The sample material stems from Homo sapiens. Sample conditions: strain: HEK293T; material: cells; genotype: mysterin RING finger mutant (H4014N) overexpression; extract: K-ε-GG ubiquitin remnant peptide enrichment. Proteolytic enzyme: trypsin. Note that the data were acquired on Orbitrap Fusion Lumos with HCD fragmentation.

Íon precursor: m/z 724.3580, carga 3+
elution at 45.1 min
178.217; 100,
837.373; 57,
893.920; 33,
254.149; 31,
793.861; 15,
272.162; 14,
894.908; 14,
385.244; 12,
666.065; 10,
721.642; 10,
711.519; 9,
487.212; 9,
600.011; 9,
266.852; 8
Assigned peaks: 793.861 = y13++, 837.373 = y14++ +S, 893.920 = y15++ +I, 272.162 = b3 +GTI, 385.244 = b4 +L, 254.149 = b3-H2O
Top candidate: GTILISSEEGETEANNHK(+114.04)K
P(correct): 50%
Next best: GTILISSEEGETEANNHKK(+114.04) (10%)